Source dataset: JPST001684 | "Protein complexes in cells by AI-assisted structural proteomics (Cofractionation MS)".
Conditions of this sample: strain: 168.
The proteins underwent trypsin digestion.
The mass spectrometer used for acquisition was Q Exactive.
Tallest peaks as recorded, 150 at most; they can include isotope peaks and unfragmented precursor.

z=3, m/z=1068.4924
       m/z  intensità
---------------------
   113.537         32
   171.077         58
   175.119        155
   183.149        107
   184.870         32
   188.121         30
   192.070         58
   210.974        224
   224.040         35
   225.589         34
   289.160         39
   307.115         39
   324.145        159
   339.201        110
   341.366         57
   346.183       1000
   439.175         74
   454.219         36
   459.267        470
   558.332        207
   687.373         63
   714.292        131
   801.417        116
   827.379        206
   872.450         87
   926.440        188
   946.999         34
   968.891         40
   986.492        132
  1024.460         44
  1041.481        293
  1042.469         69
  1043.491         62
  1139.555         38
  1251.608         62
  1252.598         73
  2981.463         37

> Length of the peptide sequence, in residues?
Peptide length = 29 residues.

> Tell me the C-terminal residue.
Arginine (R)

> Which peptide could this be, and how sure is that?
{"WHDQFIVDPIQGGAGTSM[+15.9949]NM[+15.9949]NANEVIGNR": "high, 99%"}

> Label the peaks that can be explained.
175.119 -> y1 | 289.160 -> y2 | 324.145 -> b2 | 339.201 -> int. PIQ | 346.183 -> y3 | 439.175 -> b3 | 459.267 -> y4 | 558.332 -> y5 | 687.373 -> y6 | 714.292 -> b5 | 801.417 -> y7 | 827.379 -> b6 | 872.450 -> y8 | 926.440 -> b7 | 986.492 -> y9 | 1024.460 -> b8-NH3 | 1041.481 -> b8 | 1251.608 -> b10

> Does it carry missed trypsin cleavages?
No site was missed.